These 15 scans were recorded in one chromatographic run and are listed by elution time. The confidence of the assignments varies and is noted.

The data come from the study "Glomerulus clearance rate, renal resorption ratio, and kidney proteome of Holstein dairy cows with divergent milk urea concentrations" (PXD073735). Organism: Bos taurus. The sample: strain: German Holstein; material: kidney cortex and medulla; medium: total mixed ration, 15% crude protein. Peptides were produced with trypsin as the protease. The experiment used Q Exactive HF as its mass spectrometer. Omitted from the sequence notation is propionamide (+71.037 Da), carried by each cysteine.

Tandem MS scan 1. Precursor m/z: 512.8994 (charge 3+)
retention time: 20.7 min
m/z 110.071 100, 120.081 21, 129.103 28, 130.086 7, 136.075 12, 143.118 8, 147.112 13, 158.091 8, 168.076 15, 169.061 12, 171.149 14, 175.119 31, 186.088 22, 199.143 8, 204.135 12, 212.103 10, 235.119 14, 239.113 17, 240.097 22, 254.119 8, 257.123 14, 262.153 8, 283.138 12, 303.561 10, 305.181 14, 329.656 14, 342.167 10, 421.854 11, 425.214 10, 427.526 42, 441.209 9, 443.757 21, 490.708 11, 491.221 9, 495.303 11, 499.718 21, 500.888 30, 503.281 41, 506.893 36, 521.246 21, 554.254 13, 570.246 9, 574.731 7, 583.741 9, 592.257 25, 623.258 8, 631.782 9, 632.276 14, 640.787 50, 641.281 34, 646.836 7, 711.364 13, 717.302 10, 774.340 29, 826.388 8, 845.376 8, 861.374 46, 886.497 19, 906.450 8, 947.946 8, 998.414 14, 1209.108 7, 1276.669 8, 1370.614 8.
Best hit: no peptide assigned

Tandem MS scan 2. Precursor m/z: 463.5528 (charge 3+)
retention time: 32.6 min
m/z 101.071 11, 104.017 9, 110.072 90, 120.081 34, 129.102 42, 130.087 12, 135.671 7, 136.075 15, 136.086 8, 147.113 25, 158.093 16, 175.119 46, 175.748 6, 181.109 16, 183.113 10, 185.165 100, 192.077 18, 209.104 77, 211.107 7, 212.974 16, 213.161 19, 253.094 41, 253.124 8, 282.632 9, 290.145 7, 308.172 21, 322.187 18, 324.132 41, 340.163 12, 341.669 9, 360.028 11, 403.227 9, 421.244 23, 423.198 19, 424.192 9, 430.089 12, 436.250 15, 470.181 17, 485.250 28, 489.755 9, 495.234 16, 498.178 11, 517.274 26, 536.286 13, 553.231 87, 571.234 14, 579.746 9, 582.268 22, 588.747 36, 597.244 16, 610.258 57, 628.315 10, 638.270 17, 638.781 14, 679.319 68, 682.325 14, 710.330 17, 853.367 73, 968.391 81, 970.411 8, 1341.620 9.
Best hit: LVAHDCPN(-17.03)YFR
Estimated confidence: 0.75
Assigned peaks: a2 (185.165); imm(H) (110.072); y8++ (553.231); y7 (968.391); int(AH) (209.104); y6 (853.367); y5 (679.319); y1 (175.119); int(HD) (253.094); int(AHD) (324.132); y9++ (588.747); imm(F) (120.081); y3 (485.250); y4 (582.268); int(VAH) (308.172); b2 (213.161); int(VAHD) (423.198); y2 (322.187); b6 (710.330); y1-NH3 (158.093); int(AH-CO) (181.109); imm(Y) (136.075); b5 (536.286); y5++ (340.163); int(AHDC) (498.178); y9-H2O++ (579.746)

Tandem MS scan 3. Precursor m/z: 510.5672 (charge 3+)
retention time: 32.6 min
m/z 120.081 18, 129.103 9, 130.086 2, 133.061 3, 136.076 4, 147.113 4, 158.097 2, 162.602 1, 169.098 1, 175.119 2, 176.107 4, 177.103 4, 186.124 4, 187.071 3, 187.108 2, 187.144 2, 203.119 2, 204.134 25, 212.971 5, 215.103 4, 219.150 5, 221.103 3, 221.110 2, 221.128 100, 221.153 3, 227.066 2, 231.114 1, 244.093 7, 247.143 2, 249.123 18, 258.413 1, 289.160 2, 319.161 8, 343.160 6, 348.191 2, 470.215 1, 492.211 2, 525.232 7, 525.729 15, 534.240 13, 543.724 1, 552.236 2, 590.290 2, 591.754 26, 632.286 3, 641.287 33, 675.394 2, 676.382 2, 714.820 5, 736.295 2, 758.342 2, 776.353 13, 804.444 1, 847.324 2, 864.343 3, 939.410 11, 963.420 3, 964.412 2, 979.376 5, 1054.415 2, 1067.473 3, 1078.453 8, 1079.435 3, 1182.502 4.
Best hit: TFVDQYGQ(+0.98)RDDGK
Estimated confidence: 0.90
Elemental formula: C65H96N18O25; Stretches of unproven order: G7-Q8, R9-D10
Assigned peaks: a2 (221.128); y11++ (641.287); y10++ (591.754); y2 (204.134); b2 (249.123); imm(F) (120.081); y9-NH3++ (525.729); y7 (776.353); y9++ (534.240); y8 (939.410); y1-H2O (129.103); y3 (319.161); int(DQ) (244.093); y9-H2O++ (525.232); int(VDQ) (343.160); int(FV-CO) (219.150); y12++ (714.820); y1 (147.113); imm(Y) (136.076); int(VD) (215.103); y10 (1182.502); y2-H2O (186.124); y11-H2O++ (632.286); y9 (1067.473); int(GQ(+0.98)) (187.071); int(FV) (247.143); y2-NH3 (187.108); y5 (590.290); y1-NH3 (130.086); y7-H2O (758.342); b3 (348.191); y8++ (470.215); b2-H2O (231.114)

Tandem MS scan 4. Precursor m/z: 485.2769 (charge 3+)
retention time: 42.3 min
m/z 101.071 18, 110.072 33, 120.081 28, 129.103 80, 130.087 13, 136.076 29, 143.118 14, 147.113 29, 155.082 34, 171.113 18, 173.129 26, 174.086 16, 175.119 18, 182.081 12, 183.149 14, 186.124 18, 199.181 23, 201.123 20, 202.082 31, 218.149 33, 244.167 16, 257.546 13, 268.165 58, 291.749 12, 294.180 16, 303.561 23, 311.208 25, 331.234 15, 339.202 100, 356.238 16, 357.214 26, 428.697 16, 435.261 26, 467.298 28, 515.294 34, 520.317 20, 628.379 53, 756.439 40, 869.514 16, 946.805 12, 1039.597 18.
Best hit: NSNVGLIQLN(+0.98)RPK
Estimated confidence: 0.98
Elemental formula: C62H108N20O20; Stretches of unproven order: N1-S2, N3-V4, G5-L6, N10-R11
Assigned peaks: y1-H2O (129.103); y5 (628.379); y6 (756.439); y4 (515.294); b2 (202.082); y1 (147.113); y7++ (435.261); y9++ (520.317); imm(Q) (101.071); a2 (174.086); y2 (244.167); y7 (869.514); y1-NH3 (130.087)

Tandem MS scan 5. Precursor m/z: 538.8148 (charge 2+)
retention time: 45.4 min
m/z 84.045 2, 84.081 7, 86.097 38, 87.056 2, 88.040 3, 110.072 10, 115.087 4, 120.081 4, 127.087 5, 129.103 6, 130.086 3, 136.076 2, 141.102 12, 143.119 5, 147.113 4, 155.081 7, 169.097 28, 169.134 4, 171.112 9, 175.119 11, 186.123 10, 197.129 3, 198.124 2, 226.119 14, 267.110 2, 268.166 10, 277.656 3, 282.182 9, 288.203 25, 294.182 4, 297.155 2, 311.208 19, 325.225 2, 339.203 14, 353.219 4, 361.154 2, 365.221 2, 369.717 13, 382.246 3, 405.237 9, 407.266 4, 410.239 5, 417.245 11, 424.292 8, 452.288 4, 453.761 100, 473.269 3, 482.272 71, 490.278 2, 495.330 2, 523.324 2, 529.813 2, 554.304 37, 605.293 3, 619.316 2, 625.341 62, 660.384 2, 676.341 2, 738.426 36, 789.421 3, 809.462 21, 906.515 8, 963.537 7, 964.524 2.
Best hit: LGPALAHELR
Estimated confidence: 0.99
Elemental formula: C48H81N15O13; Stretches of unproven order: none
Assigned peaks: y8++ (453.761); y9++ (482.272); y5 (625.341); imm(L/I) (86.097); y4 (554.304); y6 (738.426); int(PA) (169.097); y2 (288.203); y7 (809.462); a4 (311.208); int(GPA) (226.119); b4 (339.203); y6++ (369.717); int(PA-CO) (141.102); y1 (175.119); y3 (417.245); b3 (268.166); imm(H) (110.072); y7++ (405.237); int(PAL) (282.182); b2 (171.112); y8 (906.515); a5 (424.292); y9 (963.537); int(GP) (155.081); int(GP-CO) (127.087); a2 (143.119); int(PALA) (353.219); b5 (452.288); b8 (789.421); y9-H2O++ (473.269); int(HE) (267.110); int(PALAHE) (619.316); p-H2O++ (529.813); imm(E-H2O) (84.045); b6 (523.324); int(PALAH) (490.278); b7 (660.384); a6 (495.330)

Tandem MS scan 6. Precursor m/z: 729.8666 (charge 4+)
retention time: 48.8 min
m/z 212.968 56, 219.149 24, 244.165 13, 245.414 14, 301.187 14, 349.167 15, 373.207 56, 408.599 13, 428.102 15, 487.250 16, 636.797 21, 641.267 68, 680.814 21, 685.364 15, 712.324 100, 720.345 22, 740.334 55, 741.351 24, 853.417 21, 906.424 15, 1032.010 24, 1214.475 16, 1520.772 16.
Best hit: FVSMKPQGTLKPSYSPGEQIVYECR via the M+1 peak
Estimated confidence: 0.60
Assigned peaks: y4 (641.267); y5 (740.334); a2 (219.149); b19++ (1032.010); y6 (853.417); y2 (349.167)

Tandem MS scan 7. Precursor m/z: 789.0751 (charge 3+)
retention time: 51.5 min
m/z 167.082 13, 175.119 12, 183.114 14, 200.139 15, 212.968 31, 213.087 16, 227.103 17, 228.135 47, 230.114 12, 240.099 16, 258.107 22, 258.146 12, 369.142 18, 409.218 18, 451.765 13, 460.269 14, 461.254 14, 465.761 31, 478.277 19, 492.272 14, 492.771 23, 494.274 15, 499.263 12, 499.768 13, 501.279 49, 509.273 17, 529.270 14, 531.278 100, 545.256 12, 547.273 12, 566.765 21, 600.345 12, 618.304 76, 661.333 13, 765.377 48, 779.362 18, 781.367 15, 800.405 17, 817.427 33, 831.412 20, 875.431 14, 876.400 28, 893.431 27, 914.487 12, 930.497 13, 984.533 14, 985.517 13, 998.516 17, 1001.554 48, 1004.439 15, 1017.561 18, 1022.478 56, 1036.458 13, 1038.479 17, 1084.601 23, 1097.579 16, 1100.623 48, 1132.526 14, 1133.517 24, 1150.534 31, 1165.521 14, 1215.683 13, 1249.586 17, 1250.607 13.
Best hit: not identified

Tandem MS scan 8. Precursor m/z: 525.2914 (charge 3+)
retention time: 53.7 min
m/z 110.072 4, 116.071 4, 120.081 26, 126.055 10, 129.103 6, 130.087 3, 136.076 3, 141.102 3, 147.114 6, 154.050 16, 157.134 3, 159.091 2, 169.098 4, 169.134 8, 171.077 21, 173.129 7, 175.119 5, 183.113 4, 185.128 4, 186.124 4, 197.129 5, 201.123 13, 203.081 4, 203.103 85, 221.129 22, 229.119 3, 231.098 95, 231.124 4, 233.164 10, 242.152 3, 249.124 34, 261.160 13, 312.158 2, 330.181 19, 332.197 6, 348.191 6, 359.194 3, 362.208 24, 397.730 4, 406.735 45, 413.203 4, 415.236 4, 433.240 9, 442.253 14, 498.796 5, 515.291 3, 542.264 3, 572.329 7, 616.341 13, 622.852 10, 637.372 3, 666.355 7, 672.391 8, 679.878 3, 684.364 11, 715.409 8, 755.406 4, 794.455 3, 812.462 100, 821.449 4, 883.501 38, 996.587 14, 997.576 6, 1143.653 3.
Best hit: none found

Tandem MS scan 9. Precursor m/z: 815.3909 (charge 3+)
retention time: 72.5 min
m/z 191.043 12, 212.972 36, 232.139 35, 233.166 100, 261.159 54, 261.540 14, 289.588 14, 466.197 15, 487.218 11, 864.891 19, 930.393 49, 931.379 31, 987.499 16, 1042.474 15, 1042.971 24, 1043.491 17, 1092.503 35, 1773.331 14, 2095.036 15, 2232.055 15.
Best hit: FLVENILANHQSFPN(+0.98)EENDGR
Estimated confidence: 0.25
Not ruled out: FLVENILANHQSFPNEEN(+0.98)DGR [0.25]; FLVENILAN(+0.98)HQSFPNEENDGR [0.20]; FLVENILANHQ(+0.98)SFPNEENDGR [0.10]
Assigned peaks (top candidate): a2 (233.166); b2 (261.159); y2 (232.139); y19++ (1092.503); y8 (931.379); y18++ (1042.971); y15++ (864.891); y8++ (466.197)

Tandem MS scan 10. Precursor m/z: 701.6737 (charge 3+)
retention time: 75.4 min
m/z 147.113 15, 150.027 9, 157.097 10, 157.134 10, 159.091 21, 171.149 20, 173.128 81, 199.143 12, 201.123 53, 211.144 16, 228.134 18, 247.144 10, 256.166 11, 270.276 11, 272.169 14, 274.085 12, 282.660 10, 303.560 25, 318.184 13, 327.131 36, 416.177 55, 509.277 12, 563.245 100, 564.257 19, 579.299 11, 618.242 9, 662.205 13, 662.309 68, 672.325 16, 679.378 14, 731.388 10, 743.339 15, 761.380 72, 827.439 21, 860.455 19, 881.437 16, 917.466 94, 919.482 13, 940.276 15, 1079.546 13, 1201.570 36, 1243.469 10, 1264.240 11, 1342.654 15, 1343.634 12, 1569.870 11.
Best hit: GM(+15.99)SLNLEPDNVGVVVFGN(-17.03)DK
Estimated confidence: 0.40
Assigned peaks: y5 (563.245); y9 (917.466); int(SL-CO) (173.128); y7 (761.380); y6 (662.309); y4 (416.177); int(SL) (201.123); int(PDN) (327.131); int(VV-CO) (171.149); y8 (860.455); int(LN) (228.134); y1 (147.113); b7-H2O (743.339); b13 (1342.654); int(VV) (199.143); b3-H2O (274.085); int(VGV) (256.166); int(VG) (157.097); int(VF) (247.144)

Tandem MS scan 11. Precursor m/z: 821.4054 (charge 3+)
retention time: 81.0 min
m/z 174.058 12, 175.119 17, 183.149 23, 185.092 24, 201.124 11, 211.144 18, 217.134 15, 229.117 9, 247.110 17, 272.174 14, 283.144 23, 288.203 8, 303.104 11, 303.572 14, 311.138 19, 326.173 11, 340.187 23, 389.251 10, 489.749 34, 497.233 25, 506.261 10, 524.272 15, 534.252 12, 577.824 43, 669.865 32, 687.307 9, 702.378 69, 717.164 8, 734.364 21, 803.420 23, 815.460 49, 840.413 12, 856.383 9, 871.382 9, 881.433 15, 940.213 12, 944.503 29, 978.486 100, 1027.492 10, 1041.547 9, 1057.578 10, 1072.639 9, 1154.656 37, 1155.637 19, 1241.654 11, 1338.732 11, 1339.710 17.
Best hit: YFVSEFTPIDGNIPFSINASDK via the M+1 peak
Estimated confidence: 0.90
Elemental formula: C114H165N25O36; Stretches of unproven order: Y1-F2, V3-S4, E5-I13, S16-I17, N18-K22
Assigned peaks: y9 (978.486); y9++ (489.749); b4 (497.233); a2 (283.144); y7 (734.364); b2 (311.138); y8 (881.433); y5 (534.252); b7-H2O (856.383)

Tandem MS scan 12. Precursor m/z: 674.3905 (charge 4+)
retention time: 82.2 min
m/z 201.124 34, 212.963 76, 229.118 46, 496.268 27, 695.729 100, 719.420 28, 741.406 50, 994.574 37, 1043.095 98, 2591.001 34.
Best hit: PGIVELPSLEDLKVQEVKVSSSVLK via the M+1 peak
Estimated confidence: 0.60
Assigned peaks: y19+++ (695.729); y19++ (1043.095); int(VE) (229.118); y18++ (994.574); int(SL) (201.124); y7 (719.420); b5 (496.268)

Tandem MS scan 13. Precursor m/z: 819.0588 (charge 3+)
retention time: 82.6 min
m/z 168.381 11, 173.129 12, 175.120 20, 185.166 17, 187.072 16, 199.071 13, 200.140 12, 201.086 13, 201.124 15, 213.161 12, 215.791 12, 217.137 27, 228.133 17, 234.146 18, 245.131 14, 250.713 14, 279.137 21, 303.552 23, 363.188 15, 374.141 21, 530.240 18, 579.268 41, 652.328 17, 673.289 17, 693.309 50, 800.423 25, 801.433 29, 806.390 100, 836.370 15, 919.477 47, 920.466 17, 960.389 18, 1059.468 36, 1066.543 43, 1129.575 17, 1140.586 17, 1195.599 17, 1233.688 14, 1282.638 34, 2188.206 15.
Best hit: GEPEM(+15.99)IGTEVISEFLINSEESK via the M+1 peak
Estimated confidence: 0.95
Elemental formula: C105H168N24O41S; Stretches of unproven order: G1-E2, P3-I6, G7-E9, I11-S12, S18-E19, S21-K22
Assigned peaks: y7 (806.390); y6 (693.309); y8 (919.477); y9 (1066.543); y5 (579.268); b10 (1059.468); int(PEM(+15.99)) (374.141); y2 (234.146); b9 (960.389); y10 (1195.599); b6 (673.289); int(IN) (228.133); int(VI-CO) (185.166); b2 (187.072); int(IS) (201.124); y3 (363.188); int(IN-CO) (200.140); int(VI) (213.161); int(IS-CO) (173.129)

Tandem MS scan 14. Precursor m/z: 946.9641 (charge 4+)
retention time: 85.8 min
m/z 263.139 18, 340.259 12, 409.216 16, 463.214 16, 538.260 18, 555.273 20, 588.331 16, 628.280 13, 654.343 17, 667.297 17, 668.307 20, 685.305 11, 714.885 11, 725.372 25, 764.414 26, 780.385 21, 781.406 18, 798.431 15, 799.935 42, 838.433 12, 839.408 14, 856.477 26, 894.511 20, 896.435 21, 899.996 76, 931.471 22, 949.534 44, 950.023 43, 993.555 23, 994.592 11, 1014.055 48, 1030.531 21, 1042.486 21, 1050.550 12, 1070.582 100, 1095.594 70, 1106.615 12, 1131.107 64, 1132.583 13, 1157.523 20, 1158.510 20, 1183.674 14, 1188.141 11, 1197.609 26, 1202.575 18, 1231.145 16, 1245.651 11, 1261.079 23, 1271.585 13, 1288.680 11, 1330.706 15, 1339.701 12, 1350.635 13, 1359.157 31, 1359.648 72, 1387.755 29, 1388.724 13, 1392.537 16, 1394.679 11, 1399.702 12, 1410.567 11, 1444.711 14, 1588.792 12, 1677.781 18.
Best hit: VYAEADSQENTDSLAYEVSLAVFQLAGGIGERPQR via the M+1 peak
Estimated confidence: 0.75
Not ruled out: VYAEADSQEN(+0.98)TDSLAYEVSLAVFQLAGGIGERPQR [0.10]
Assigned peaks (top candidate): y17++ (899.996); y20++ (1095.594); y21++ (1131.107); y19++ (1014.055); y18++ (949.534); y15++ (799.935); y14++ (764.414); y16++ (856.477); y6-NH3 (725.372); b2 (263.139); b13-H2O (1392.537); b4 (463.214); y23++ (1231.145); y25-NH3++ (1330.706); y13++ (714.885); b13 (1410.567); y24++ (1288.680)

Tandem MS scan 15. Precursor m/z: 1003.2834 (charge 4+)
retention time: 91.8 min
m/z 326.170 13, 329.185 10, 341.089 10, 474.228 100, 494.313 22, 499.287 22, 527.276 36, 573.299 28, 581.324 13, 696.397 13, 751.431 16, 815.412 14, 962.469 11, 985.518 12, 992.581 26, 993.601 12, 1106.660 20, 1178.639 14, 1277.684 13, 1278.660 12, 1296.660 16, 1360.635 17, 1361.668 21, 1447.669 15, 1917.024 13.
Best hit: ADGLGIPQLLEAVLQLLPLDTYVQSPAMVM(+15.99)ELVPSDR via the M+2 peak
Estimated confidence: 0.50
Not ruled out: ADGLGIPQLLEAVLQLLPLDTYVQSPAM(+15.99)VMELVPSDR via the M+2 peak [0.05]
Assigned peaks (top candidate): y4 (474.228); b6 (527.276); y5 (573.299); y12 (1360.635); y13 (1447.669); y7 (815.412); b12 (1178.639); int(PQLLE) (581.324); int(PLD) (326.170); b13 (1277.684); y8 (962.469)